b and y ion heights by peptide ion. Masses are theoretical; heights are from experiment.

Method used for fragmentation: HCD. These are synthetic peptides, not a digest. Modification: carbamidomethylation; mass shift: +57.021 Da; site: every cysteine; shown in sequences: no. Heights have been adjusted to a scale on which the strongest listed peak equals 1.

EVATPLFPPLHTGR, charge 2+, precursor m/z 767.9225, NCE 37
m=175.119 h=0.156 y1
m=229.118 h=0.208 b2
m=232.140 h=0.014 y2
m=300.155 h=0.119 b3
m=333.188 h=0.052 y3
m=389.222 h=0.197 y7^2
m=401.203 h=0.015 b4
m=470.247 h=0.063 y4
m=567.825 h=0.015 y10^2
m=583.331 h=0.012 y5
m=680.384 h=0.198 y6
m=777.437 h=1.000 y7
m=924.505 h=0.300 y8
m=1037.589 h=0.068 y9
m=1134.642 h=0.680 y10
m=1235.690 h=0.046 y11
m=1306.727 h=0.047 y12

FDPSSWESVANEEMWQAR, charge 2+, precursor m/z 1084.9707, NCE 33
m=175.119 h=0.300 y1
m=246.156 h=0.209 y2
m=263.103 h=0.085 b2
m=374.215 h=0.253 y3
m=534.219 h=0.047 b5
m=560.294 h=0.290 y4
m=691.334 h=0.274 y5
m=720.299 h=0.128 b6
m=820.377 h=0.233 y6
m=849.341 h=0.115 b7
m=936.373 h=0.030 b8
m=949.420 h=0.229 y7
m=953.923 h=0.085 y16^2
m=1063.463 h=0.440 y8
m=1134.500 h=1.000 y9
m=1233.568 h=0.299 y10
m=1320.600 h=0.625 y11
m=1449.643 h=0.296 y12
m=1635.722 h=0.038 y13

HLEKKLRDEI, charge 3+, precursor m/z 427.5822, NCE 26
m=132.102 h=0.729 y1
m=251.150 h=0.352 b2
m=318.695 h=0.481 b5^2
m=380.193 h=0.231 b3
m=451.277 h=0.480 y7^2
m=510.801 h=0.285 b8^2
m=515.798 h=0.217 y8^2
m=532.273 h=0.269 y4
m=572.340 h=0.538 y9^2
m=575.322 h=0.520 b9^2
m=645.357 h=1.000 y5
m=773.452 h=0.240 y6

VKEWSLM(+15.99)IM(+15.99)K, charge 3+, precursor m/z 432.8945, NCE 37
m=147.113 h=0.325 y1
m=204.120 h=0.033 y3^2
m=228.171 h=0.213 b2
m=294.148 h=1.000 y2
m=315.666 h=0.026 b5^2
m=334.180 h=0.037 y5^2
m=357.213 h=0.268 b3
m=407.232 h=0.565 y3
m=543.293 h=0.053 b4
m=554.268 h=0.462 y4
m=599.304 h=0.019 y9^2
m=630.325 h=0.181 b5
m=667.352 h=0.082 y5
m=743.409 h=0.059 b6
m=754.384 h=0.053 y6
m=940.463 h=0.014 y7

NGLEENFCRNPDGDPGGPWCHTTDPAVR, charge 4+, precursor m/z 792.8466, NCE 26
m=172.072 h=0.277 b2
m=175.119 h=0.058 y1
m=285.156 h=0.397 b3
m=414.198 h=0.069 b4
m=442.277 h=0.646 y4
m=448.733 h=0.022 y8^2
m=517.577 h=0.164 y14^3
m=528.748 h=0.022 y9^2
m=543.241 h=0.023 b5
m=557.304 h=0.012 y5
m=560.746 h=0.010 b9^2
m=617.767 h=0.041 b10^2
m=645.620 h=0.116 y18^3
m=657.284 h=0.009 b6
m=658.352 h=0.031 y6
m=670.314 h=0.074 y11^2
m=698.825 h=0.060 y12^2
m=723.807 h=0.017 b12^2
m=727.336 h=0.040 y13^2
m=735.668 h=0.053 y20^3
m=752.318 h=0.010 b13^2
m=759.400 h=0.070 y7
m=775.862 h=1.000 y14^2
m=789.011 h=0.059 y21^3
m=804.352 h=0.019 b7
m=809.831 h=0.027 b14^2
m=833.376 h=0.025 y15^2
m=838.034 h=0.079 y22^3
m=861.886 h=0.120 y16^2
m=876.049 h=0.142 y23^3
m=896.458 h=0.064 y8
m=919.063 h=0.194 y24^3
m=919.400 h=0.294 y17^2
m=962.077 h=0.303 y25^3
m=965.733 h=0.020 b26^3
m=967.926 h=0.089 y18^2
m=999.772 h=0.032 y26^3
m=1018.779 h=0.015 y27^3
m=1056.489 h=0.024 y9
m=1120.484 h=0.014 b9
m=1234.527 h=0.050 b10